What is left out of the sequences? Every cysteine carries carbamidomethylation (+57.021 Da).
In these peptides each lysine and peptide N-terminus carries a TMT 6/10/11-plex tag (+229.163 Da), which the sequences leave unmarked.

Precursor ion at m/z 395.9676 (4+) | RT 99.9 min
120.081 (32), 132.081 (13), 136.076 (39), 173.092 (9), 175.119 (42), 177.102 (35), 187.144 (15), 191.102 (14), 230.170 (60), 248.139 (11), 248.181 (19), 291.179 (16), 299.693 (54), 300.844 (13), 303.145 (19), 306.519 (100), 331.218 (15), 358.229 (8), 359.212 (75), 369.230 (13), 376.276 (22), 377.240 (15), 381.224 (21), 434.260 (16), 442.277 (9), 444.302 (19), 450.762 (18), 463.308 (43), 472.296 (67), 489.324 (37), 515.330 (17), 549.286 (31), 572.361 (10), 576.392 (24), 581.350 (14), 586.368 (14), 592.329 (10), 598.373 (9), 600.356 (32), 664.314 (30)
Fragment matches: y1 +R 175.119; y2 +R 331.218; y3 +L 444.302; y5 +PG 598.373; y5(2+) 299.693; y7(3+) +YR 306.519; b1 +F 377.240; b2 +G 434.260; b3 +D 549.286; b4 +D 664.314; y5-NH3 581.350; y5-NH3(2+) 291.179; y6-NH3(2+) 369.230; y7-NH3(2+) 450.762; imm. F 120.081; imm. Y 136.076; tag ion 230.170
Proposed peptides: {"FGDDYRPGLRR": "99%"}
Formula: C67[13C]4H110N21[15N]O19 | Theoretical neutral mass: 1579.8422 Da | Error: -0.6 ppm | Source protein: Heparan sulfate 2-O-sulfotransferase 1 (HS2ST1, Q7LGA3) | Protein's organism: Homo sapiens | Measured neutral mass: 1579.841 Da

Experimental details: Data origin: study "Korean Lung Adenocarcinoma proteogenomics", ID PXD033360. Sample species: Homo sapiens. Recorded for this sample: material: lung tissue; clinical group: never-smoker lung adenocarcinoma without EGFR or ALK alteration; extract: tryptic peptides, high-pH reversed-phase fraction, global proteome; fraction: 21. Proteolysis was carried out with trypsin. Spectra were acquired by HCD fragmentation; the instrument was Q Exactive.